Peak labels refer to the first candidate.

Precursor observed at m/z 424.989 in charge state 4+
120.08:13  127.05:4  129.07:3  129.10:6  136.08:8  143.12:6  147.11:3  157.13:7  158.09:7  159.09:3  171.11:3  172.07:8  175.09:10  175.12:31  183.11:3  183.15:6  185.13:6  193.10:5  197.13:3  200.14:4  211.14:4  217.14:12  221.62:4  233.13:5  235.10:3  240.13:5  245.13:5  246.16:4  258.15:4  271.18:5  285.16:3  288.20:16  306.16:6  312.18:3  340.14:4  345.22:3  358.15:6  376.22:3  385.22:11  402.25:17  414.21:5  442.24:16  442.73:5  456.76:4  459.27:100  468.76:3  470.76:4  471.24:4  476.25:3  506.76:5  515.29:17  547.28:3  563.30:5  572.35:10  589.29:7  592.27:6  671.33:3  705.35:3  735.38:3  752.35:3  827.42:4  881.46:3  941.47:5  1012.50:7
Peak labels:
129.07,int AG
136.08,imm(Y)
143.12,int GL-CO
157.13,int IA-CO
158.09,y1-NH3
171.11,int GL
172.07,int GN
175.12,y1
183.15,int PI-CO
185.13,int IA
193.10,a2
211.14,int PI
217.14,int IM-CO
221.62,y4-NH3²⁺
245.13,int IM
271.18,y2-NH3
285.16,int LGN
288.20,y2
340.14,b3-H2O
358.15,b3
385.22,y3-NH3
402.25,y3
414.21,b7²⁺
442.24,y4-NH3
459.27,y4
470.76,b8²⁺
563.30,b11²⁺
572.35,y5
827.42,b7
What it could be:
* GYHKPIMIAGGLGNIR (high)
Modifications: none; Molecular formula: C76H125N23O19S; Calculated mass: 1695.9243 Da; Explained intensity: 65%; Cleavages seen: 8 of 15; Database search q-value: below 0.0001; Species: Myxococcus xanthus; Measured neutral mass: 1695.927 Da

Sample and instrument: Origin (species): Myxococcus xanthus DK 1622. Experimental condition: strain: DK1622 derivative. Digestion: trypsin. Mass spectrometer: Q Exactive.